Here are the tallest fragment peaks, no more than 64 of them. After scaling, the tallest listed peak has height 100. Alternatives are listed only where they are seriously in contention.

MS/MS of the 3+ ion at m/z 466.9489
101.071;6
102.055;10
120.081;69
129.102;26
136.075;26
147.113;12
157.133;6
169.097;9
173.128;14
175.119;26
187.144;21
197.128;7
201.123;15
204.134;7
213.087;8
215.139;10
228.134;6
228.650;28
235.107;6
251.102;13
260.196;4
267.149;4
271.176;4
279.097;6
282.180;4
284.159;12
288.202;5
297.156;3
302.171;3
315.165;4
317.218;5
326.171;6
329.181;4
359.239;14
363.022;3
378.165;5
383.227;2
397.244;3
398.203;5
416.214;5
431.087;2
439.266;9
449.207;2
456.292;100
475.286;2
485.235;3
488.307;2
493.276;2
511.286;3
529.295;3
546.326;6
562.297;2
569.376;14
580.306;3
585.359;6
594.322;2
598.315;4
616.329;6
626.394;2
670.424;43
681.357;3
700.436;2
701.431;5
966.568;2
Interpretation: ISTLNSLTLPALR
Confidence: very strong
Mods: none
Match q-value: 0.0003
Ion assignments:
101.071;6 unassigned
102.055;10 unassigned
120.081;69 unassigned
129.102;26 unassigned
136.075;26 unassigned
147.113;12 unassigned
157.133;6 unassigned
169.097;9 internal PA
173.128;14 a2
175.119;26 y1
187.144;21 internal TL-CO
197.128;7 internal TL-H2O
201.123;15 b2
204.134;7 unassigned
213.087;8 unassigned
215.139;10 internal TL
228.134;6 internal LN
228.650;28 y4 2+
235.107;6 unassigned
251.102;13 unassigned
260.196;4 unassigned
267.149;4 unassigned
271.176;4 y2-NH3
279.097;6 unassigned
282.180;4 internal LPA
284.159;12 b3-H2O
288.202;5 y2
297.156;3 internal LNS-H2O
302.171;3 b3
315.165;4 internal LNS
317.218;5 unassigned
326.171;6 unassigned
329.181;4 internal TLN
359.239;14 y3
363.022;3 unassigned
378.165;5 unassigned
383.227;2 internal TLPA
397.244;3 b4-H2O
398.203;5 unassigned
416.214;5 internal STLN
431.087;2 unassigned
439.266;9 y4-NH3
449.207;2 unassigned
456.292;100 y4
475.286;2 unassigned
485.235;3 unassigned
488.307;2 unassigned
493.276;2 unassigned
511.286;3 b5-H2O
529.295;3 b5
546.326;6 unassigned
562.297;2 unassigned
569.376;14 y5
580.306;3 unassigned
585.359;6 unassigned
594.322;2 unassigned
598.315;4 b6-H2O
616.329;6 b6
626.394;2 unassigned
670.424;43 y6
681.357;3 unassigned
700.436;2 unassigned
701.431;5 unassigned
966.568;2 y9-H2O
Further peaks fit a co-eluting peptide: DYVAQFEASALGK (3+, m/z 466.90): y1 147.113, y2 204.134, b2 279.097, y3 317.218, b3 378.165, y5 475.286, y6 546.326

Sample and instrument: Protease: trypsin. Spectra were acquired on Q Exactive HF.